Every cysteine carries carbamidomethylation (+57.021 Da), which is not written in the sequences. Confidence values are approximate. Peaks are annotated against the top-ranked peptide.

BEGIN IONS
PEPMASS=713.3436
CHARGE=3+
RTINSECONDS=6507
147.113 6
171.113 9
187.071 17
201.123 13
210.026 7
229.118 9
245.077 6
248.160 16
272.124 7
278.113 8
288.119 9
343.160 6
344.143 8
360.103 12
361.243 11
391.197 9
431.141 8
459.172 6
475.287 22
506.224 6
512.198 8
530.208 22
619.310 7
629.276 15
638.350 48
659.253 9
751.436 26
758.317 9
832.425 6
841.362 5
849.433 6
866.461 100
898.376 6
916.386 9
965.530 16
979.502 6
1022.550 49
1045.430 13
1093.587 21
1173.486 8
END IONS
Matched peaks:
m/z 147.113: y1
m/z 171.113: b2
m/z 187.071: internal AD
m/z 201.123: internal EV-CO
m/z 229.118: internal EV
m/z 245.077: internal DE
m/z 248.160: y2
m/z 272.124: internal GVD
m/z 278.113: internal YN
m/z 288.119: internal ETG
m/z 343.160: internal AGVD
m/z 344.143: internal DEV
m/z 360.103: internal DDE
m/z 361.243: y3
m/z 391.197: internal IYN
m/z 431.141: internal ADDE
m/z 459.172: internal DDEV
m/z 475.287: y4
m/z 506.224: internal DIYN
m/z 512.198: b5-H2O
m/z 530.208: b5
m/z 629.276: b6
m/z 638.350: y5
m/z 751.436: y6
m/z 758.317: b7
m/z 841.362: b8-H2O
m/z 849.433: y7-NH3
m/z 866.461: y7
m/z 898.376: b9-H2O
m/z 916.386: b9
m/z 965.530: y8
m/z 1022.550: y9
m/z 1045.430: b10
m/z 1093.587: y10
m/z 1173.486: b12
Possible identities:
- VADDEVETGEAGVDIYNLTK: near certain
Theoretical neutral mass: 2137.0063 Da
Explained intensity: 94%
Source protein: DNA-directed RNA polymerase subunit beta (rpoB, Q51561)
Location: 741-760
Stretches of unproven order: V1-A2, D3-E5, T8-G9

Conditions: Taxon: Pseudomonas aeruginosa PAO1. Sample conditions: strain: PAO1; material: cell lysate; medium: iron-starvation medium. Proteolysis was carried out with trypsin. Measured on Q Exactive.